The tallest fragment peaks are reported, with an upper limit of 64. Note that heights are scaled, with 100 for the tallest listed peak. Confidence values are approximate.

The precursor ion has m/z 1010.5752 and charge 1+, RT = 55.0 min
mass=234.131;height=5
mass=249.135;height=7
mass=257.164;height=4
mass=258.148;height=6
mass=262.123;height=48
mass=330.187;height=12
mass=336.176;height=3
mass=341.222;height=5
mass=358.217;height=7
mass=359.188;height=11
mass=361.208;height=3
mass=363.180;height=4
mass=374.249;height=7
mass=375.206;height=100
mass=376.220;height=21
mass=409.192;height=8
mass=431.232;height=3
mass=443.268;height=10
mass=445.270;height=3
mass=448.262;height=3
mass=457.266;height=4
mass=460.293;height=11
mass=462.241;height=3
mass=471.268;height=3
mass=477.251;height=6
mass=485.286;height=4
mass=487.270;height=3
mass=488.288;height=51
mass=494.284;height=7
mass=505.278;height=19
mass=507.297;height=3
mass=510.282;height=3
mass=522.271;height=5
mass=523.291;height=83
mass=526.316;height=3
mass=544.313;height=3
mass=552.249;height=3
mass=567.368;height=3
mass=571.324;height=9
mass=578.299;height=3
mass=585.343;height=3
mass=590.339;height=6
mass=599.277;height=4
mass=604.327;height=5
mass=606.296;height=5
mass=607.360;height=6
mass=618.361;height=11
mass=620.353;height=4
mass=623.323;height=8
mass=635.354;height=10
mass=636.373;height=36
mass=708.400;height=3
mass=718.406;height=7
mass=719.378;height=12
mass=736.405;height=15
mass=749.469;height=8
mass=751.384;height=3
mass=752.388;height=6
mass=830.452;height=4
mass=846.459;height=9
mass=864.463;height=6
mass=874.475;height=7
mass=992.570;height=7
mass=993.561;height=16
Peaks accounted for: 257.164 -> y2-H2O, 262.123 -> b2, 341.222 -> internal NII, 374.249 -> internal IIF, 375.206 -> b3, 376.220 -> y3, 460.293 -> a4, 471.268 -> b4-NH3, 488.288 -> b4, 505.278 -> y4-H2O, 523.291 -> y4, 607.360 -> a5, 618.361 -> y5-H2O, 635.354 -> b5, 636.373 -> y5, 708.400 -> a6, 718.406 -> b6-H2O, 719.378 -> b6-NH3, 736.405 -> b6, 749.469 -> y6, 846.459 -> b7-H2O, 864.463 -> b7, 992.570 -> parent-H2O
Candidates, best first:
* FNIIFTQK, probability 0.99
Modified residues: none; Monoisotopic mass: 1009.5597 Da; Share of listed intensity explained: 69%; From protein: Kinesin-like protein KIF1A (KIF1A, Q12756); Residues: 221-228; Order not fixed by the main ion series: F1-N2

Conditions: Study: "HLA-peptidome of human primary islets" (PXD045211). Sample organism: Homo sapiens. Sample conditions: material: pancreatic islets; clinical group: non-diabetic donor; treatment: none (untreated); extract: HLA class I-bound peptides (W6/32 immunoprecipitation). Prep note: protease digestion skipped. Tandem mass spectra were obtained on timsTOF SCP.